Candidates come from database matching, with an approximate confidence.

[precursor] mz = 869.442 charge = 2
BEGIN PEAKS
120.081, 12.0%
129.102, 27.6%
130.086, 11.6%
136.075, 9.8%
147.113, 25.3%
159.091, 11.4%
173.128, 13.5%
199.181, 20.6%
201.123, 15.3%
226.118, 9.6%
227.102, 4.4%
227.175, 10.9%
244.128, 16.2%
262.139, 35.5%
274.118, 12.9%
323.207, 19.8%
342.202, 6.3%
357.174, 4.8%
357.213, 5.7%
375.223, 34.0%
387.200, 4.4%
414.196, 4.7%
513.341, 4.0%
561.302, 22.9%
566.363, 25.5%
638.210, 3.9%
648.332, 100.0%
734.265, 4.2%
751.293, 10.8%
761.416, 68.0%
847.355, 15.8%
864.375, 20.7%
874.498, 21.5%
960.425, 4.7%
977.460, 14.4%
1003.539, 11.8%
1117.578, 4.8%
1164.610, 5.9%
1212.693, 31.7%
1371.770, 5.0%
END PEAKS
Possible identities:
  ILDKC[Trioxidation]NEIISWLDK [90%]
Modifications: trioxidation on C5; Elemental formula: C76H124N18O26S; Theoretical neutral mass: 1736.8655 Da; Matched intensity: 78%; Cleavages seen: 11 of 13; Protein match: Heat shock cognate 71 kDa protein (Hspa8, P63017); Location: 570-583; Species: Mus musculus; Measured neutral mass: 1736.869 Da; Stretches of unproven order: K4-C5
Identified fragments:
BEGIN PEAKS
120.081, 12.0% unassigned
129.102, 27.6% y1-H2O
130.086, 11.6% y1-NH3
136.075, 9.8% unassigned
147.113, 25.3% y1
159.091, 11.4% immonium W
173.128, 13.5% internal IS-CO
199.181, 20.6% a2
201.123, 15.3% internal IS
226.118, 9.6% unassigned
227.102, 4.4% unassigned
227.175, 10.9% b2
244.128, 16.2% y2-H2O
262.139, 35.5% y2
274.118, 12.9% internal SW
323.207, 19.8% unassigned
342.202, 6.3% b3
357.174, 4.8% internal NEI
357.213, 5.7% y3-H2O
375.223, 34.0% y3
387.200, 4.4% internal ISW
414.196, 4.7% unassigned
513.341, 4.0% unassigned
561.302, 22.9% y4
566.363, 25.5% unassigned
638.210, 3.9% unassigned
648.332, 100.0% y5
734.265, 4.2% unassigned
751.293, 10.8% unassigned
761.416, 68.0% y6
847.355, 15.8% b7-NH3
864.375, 20.7% b7
874.498, 21.5% y7
960.425, 4.7% b8-NH3
977.460, 14.4% b8
1003.539, 11.8% y8
1117.578, 4.8% y9
1164.610, 5.9% unassigned
1212.693, 31.7% unassigned
1371.770, 5.0% unassigned
END PEAKS

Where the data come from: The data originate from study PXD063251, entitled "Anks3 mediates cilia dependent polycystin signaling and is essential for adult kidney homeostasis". Sampled organism(s): Mus musculus. The sample: strain: Pkd1 flox/flox; Pax8rtTA; TetOCre; material: primary kidney cell culture; extract: anti-Anks3 immunoprecipitate, 75 kDa gel band. Proteins were cut into peptides with trypsin. The instrument in this experiment was Q Exactive Plus.